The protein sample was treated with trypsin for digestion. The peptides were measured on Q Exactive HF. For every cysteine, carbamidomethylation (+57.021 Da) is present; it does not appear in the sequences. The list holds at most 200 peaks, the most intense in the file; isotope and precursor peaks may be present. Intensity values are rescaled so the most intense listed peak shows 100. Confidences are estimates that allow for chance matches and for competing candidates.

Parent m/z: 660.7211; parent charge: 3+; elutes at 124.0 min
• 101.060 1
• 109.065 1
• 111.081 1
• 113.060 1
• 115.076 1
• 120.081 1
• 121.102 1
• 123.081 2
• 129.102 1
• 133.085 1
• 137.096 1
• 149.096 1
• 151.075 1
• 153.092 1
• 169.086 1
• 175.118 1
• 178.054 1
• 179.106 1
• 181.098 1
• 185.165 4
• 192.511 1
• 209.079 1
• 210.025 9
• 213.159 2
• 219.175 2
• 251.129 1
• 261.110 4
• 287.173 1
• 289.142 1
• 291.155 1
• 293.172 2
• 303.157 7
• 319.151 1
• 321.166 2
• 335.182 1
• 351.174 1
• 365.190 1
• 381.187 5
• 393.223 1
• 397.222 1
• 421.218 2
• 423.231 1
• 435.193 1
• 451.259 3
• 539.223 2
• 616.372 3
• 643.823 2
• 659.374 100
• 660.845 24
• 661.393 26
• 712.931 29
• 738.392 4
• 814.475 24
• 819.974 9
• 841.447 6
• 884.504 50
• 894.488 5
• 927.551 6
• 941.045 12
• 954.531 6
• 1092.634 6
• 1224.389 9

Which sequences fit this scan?
  VLEVDERLVLPTNTLIR | very strong

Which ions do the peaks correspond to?
175.118 y1, 616.372 y5, 814.475 y7, 927.551 y8, 712.931 y12²⁺, 819.974 y14²⁺, 884.504 y15²⁺, 941.045 y16²⁺, 213.159 b2, 841.447 b7, 421.218 b7²⁺, 954.531 b8, 185.165 a2

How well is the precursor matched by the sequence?
m/z calculated: 660.7211. Resulting error: 0.0 ppm.

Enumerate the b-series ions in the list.
b2, b7 and b8.

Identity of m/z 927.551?
For m/z 927.551, the assignment is y8: the last 8 residues (LPTNTLIR), charge 1+.